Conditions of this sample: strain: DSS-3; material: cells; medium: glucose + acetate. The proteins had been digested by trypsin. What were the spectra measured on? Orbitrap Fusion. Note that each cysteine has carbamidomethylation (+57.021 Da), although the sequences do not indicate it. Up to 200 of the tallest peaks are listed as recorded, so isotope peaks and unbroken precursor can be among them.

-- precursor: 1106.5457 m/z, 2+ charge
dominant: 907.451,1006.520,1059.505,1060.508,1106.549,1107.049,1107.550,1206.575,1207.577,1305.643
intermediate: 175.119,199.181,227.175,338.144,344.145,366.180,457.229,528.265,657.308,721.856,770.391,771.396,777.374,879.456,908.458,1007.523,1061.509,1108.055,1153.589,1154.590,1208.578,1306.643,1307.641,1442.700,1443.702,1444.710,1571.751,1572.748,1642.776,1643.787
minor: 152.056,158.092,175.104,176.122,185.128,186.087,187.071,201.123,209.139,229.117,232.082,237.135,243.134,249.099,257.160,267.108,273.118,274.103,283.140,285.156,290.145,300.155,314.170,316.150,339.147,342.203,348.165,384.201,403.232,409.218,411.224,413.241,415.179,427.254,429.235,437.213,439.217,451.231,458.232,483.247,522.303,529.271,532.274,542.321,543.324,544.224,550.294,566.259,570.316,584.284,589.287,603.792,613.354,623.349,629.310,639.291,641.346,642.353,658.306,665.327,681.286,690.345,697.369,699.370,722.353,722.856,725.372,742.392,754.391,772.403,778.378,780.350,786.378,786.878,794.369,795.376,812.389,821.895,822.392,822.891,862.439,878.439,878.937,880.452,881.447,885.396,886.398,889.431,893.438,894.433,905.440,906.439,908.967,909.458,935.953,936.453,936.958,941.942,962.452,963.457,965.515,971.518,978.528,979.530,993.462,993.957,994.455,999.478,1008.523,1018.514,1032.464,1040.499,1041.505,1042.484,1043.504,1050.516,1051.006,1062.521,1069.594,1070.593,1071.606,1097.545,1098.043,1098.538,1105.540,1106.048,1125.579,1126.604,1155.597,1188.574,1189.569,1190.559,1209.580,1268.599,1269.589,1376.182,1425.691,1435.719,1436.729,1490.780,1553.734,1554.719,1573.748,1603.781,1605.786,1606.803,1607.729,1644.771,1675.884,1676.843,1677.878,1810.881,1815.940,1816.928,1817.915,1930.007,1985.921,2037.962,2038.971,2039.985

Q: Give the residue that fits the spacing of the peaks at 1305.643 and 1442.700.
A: The gap is 137.057, which matches histidine (H), residue mass 137.059.

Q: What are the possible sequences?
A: ILDDIAEHVFPGQSTGEIDR - secure

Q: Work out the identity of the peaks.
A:
y10 1059.505
y11 1206.575
parent++ M+1 1107.049
parent++ 1106.549
y10 M+1 1060.508
y11 M+1 1207.577
parent++ M+2 1107.550
b8 907.451
y12 1305.643
b9 1006.520
y13 1442.700
y12 M+1 1306.643
y1 175.119
b4 457.229
b8 M+1 908.458
b10 1153.589
y13 M+1 1443.702
b10 M+1 1154.590
y11 M+2 1208.578
b9 M+1 1007.523
y15 1642.776
a8 879.456
y14 1571.751
y15 M+1 1643.787
y10 M+2 1061.509
internal LDD 344.145
y14 M+1 1572.748
parent++ M+3 1108.055
y7 777.374
y13 M+2 1444.710
y13++ 721.856
y12 M+2 1307.641
a2 199.181
b7 770.391
b2 227.175
internal AEH 338.144
y9 962.452
internal DDIA 415.179
a8 M+1 880.452
y3 403.232
y10-NH3 1042.484
parent-H2O++ M+1 1098.043
a9 978.528
parent-H2O++ 1097.545
internal HV 237.135
internal AEHV 437.213
y11-H2O 1188.574
y9 M+1 963.457
y17++ M+1 936.453
y11-H2O M+1 1189.569
a5 542.321
y16++ M+1 878.937
b8 M+2 909.458
parent-H2O++ M+2 1098.538
b3 342.203
b10 M+2 1155.597
y5 589.287
y13++ M+1 722.353
b4 M+1 458.232
y17++ 935.953
b9 M+2 1008.523
internal HV-CO 209.139
y6 690.345
b5 570.316
y15++ M+1 822.392
internal EH 267.108
b19 M+1 2038.971
b6 641.346
y10-H2O 1041.505
y16++ 878.439
a4 429.235
internal LD 229.117
y15++ 821.895
y14 M+2 1573.748
y8 905.440
internal DIA 300.155
y18++ 993.462
y7 M+1 778.378
y1-NH3 158.092
internal HVF 384.201
internal LD-CO 201.123
internal GQ 186.087
b8-H2O 889.431
y2 290.145
internal PGQ 283.140
y14-H2O 1553.734
y18++ M+1 993.957
internal IAE 314.170
b19 2037.962
internal IA 185.128
y14++ 786.378
a9 M+1 979.530
y10 M+3 1062.521
y17++ M+2 936.958
b15-H2O 1605.786
b6 M+1 642.353
a5 M+1 543.324
b19 M+2 2039.985
y4 532.274
b13 1435.719
y13++ M+2 722.856
a6 613.354
b4-H2O 439.217
y18 1985.921
y18++ M+2 994.455
y8 M+1 906.439
y11++ 603.792
y14++ M+1 786.878
internal IAEH 451.231
y11 M+3 1209.580
y13-NH3 1425.691
internal EI 243.134
y2-NH3 273.118
internal EH-H2O 249.099
internal GE 187.071
internal AEH M+1 339.147
y15++ M+2 822.891
y1 M+1 176.122

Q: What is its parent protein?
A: Methionine aminopeptidase (map, Q5LM02, Ruegeria pomeroyi), residues 34 to 53.

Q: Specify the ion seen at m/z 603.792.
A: The ion y11++ gives the peak at m/z 603.792; it corresponds to the last 11 residues (FPGQSTGEIDR), charge 2+.

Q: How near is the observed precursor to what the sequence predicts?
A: Error -1.8 ppm vs. calculated m/z 1106.5477.

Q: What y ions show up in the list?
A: y1, y2, y3, y4, y5, y6, y7, y8, y9, y10, y11, y12, y13, y14, y15, y16, y17 and y18.